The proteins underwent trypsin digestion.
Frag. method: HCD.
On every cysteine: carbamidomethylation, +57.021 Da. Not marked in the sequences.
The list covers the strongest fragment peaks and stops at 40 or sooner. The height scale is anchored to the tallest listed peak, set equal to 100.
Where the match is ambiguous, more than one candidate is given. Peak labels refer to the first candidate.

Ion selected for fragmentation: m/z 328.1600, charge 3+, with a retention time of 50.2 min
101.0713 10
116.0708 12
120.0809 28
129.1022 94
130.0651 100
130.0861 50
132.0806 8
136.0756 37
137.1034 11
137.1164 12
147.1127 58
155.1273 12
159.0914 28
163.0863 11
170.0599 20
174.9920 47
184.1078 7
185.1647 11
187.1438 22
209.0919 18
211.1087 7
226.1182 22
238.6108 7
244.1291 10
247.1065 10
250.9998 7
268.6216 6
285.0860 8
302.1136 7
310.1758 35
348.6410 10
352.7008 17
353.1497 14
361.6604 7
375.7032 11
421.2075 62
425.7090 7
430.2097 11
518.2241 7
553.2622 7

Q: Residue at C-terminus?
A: The residue is lysine (K).

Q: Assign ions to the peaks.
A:
147.1127 y1
310.1758 y2
553.2622 y4
244.1291 b2
430.2097 b3
129.1022 y1-H2O
130.0861 y1-NH3
421.2075 y3-NH3
211.1087 y3-NH3++
268.6216 y4-NH3++
361.6604 y5-NH3++
425.7090 y6-NH3++
226.1182 b2-H2O
101.0713 imm Q
136.0756 imm Y
159.0914 imm W

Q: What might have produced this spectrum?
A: DKWDQYK (very likely)

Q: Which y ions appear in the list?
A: y1, y2 and y4.

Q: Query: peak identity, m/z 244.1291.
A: What appears at m/z 244.1291 is b2, namely the first 2 residues (DK), charge 1+.